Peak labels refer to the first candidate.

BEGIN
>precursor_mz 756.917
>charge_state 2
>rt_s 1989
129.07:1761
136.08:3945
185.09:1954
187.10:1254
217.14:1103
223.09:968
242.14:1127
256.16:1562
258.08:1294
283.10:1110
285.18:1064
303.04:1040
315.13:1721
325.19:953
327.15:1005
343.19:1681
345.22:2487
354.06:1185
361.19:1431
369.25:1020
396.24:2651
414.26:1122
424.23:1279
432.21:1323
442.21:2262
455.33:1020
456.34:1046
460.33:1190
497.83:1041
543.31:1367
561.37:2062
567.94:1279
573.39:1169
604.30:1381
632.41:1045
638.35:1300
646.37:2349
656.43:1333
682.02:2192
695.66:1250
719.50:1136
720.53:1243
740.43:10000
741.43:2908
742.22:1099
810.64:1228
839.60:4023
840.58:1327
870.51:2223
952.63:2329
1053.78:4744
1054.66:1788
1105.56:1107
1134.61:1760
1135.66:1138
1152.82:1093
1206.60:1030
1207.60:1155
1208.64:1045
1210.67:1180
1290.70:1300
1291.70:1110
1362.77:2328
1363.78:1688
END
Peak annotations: 345.22 y3; 740.43 y7; 839.60 y8; 952.63 y9; 1053.78 y10; 1152.82 y11; 217.14 b2; 361.19 b4; 460.33 b5; 561.37 b6; 870.51 b9; 455.33 y4-H2O; 456.34 y4-NH3; 256.16 b3-H2O; 343.19 b4-H2O; 442.21 b5-H2O; 543.31 b6-H2O; 656.43 b7-H2O; 432.21 a5; 646.37 a7; 741.43 y7 M+1; 840.58 y8 M+1; 1054.66 y10 M+1
Likeliest peptide: TN[Deamidated]GSVTIVPGIQPTK (0.98)
PTMs: deamidation on N2
Explained intensity: 48%
Cleavages seen: 8 of 14
Protein: Cellulosome anchoring protein cohesin region (Ccel_0728, B8I7V0)
Neutral mass: 1511.819 Da
Order taken from the database: T1-N2, G3-S4, G10-Q12, P13-K15

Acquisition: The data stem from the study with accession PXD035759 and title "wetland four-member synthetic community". Sample conditions: organism: Ruminiclostridium cellulolyticum + Desulfovibrio vulgaris + Methanospirillum hungatei + Methanosaeta concilii; strain: H10 + Hildenborough + JF-1 + GP6; material: cells (quad-culture cell pellet); medium: modified VM medium with 10 g/L cellulose. The peptides result from digestion with trypsin. Spectra from LTQ Orbitrap Elite, fragmentation method HCD. MS2 resolution: low (0.5 m/z tolerance).